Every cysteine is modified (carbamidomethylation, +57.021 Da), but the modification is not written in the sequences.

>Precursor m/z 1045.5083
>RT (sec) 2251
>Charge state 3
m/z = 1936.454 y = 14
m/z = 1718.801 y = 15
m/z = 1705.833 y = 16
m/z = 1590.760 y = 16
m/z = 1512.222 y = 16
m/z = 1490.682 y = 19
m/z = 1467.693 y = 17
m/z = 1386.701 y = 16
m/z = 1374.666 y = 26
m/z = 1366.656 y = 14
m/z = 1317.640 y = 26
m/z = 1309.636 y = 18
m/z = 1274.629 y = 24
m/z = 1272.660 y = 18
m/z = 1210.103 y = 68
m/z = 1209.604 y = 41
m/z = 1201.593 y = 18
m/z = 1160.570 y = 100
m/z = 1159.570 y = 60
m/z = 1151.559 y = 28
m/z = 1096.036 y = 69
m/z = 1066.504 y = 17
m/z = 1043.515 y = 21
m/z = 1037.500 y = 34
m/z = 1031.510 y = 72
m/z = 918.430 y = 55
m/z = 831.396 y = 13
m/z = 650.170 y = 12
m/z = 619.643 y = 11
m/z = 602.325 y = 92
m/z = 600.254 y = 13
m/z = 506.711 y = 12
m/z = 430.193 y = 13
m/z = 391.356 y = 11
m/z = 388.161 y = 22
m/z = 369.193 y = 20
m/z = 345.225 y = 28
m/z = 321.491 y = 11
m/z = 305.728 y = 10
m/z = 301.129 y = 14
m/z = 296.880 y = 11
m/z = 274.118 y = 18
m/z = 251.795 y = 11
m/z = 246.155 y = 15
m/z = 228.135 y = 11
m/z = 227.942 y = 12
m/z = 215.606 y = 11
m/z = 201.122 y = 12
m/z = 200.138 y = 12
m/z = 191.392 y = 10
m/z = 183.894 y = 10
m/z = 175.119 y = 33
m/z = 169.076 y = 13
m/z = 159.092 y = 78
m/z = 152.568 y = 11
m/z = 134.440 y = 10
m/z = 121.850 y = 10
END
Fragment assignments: no assignments
Peptide: unassigned
Precursor neutral mass: 3133.503 Da

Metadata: Digestion was done with trypsin. Analysis was carried out on Q Exactive.